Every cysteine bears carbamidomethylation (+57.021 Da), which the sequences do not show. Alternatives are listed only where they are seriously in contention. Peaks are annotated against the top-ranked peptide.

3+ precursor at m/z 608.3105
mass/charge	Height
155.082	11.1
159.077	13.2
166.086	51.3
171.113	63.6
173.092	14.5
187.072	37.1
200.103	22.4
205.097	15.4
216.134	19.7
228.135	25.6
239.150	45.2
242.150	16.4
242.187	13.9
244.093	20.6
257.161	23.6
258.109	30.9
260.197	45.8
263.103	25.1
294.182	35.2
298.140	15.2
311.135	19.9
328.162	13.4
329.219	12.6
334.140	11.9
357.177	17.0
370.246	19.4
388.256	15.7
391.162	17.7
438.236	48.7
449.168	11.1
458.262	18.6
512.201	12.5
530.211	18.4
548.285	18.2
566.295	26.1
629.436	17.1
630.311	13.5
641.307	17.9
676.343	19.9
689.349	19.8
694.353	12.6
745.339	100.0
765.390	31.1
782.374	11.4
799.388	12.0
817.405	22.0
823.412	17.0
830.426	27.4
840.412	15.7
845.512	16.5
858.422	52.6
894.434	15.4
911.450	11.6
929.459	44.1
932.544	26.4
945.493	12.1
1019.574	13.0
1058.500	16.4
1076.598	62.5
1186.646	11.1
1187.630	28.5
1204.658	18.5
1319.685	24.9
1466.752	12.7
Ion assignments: b2 = 171.113 | b3 = 228.135 | y2-H2O = 242.187 | int(AGE) = 258.109 | y2 = 260.197 | int(GEF) = 334.140 | b4 = 357.177 | y3-H2O = 370.246 | y3 = 388.256 | int(FDQ) = 391.162 | int(GEFD) = 449.168 | y8-NH3²⁺ = 458.262 | y5 = 629.436 | b15²⁺ = 782.374 | y7 = 845.512 | y8 = 932.544 | y9 = 1019.574 | y10 = 1076.598 | y11-H2O = 1186.646 | y11-NH3 = 1187.630 | y11 = 1204.658 | y12 = 1319.685 | y13 = 1466.752
Likeliest peptide: VAGEFDQGSSSEKIQKL
Confidence: confident, 99%
Modifications: none
Formula: C78H127N21O29
Monoisotopic mass: 1821.9109 Da
Precursor mass error: -0.7 ppm
Intensity explained: 35%
Backbone bonds with an ion: 12 of 16
Taxon: Bos taurus
Measured neutral mass: 1821.910 Da
Order taken from the database: V1-A2, S11-E12, K13-I14, K16-L17

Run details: Source species: Caenorhabditis elegans. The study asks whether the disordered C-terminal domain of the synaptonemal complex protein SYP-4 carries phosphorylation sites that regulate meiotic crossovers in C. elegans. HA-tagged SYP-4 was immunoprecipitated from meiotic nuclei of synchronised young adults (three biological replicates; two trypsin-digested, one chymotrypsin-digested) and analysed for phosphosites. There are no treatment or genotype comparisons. Sample details: strain: syp-4::ha(ie29); gfp::cosa-1(meIs8); genotype: HA-tagged SYP-4, GFP-tagged COSA-1; material: meiotic nuclei from germline; time: young adult (48 hours after L1); medium: peptone-enriched nematode growth medium with E. coli OP50; treatment: bait: anti-HA antibody (SYP-4::HA); extract: anti-HA immunoprecipitation, in-gel digestion. Proteolysis was carried out with chymotrypsin.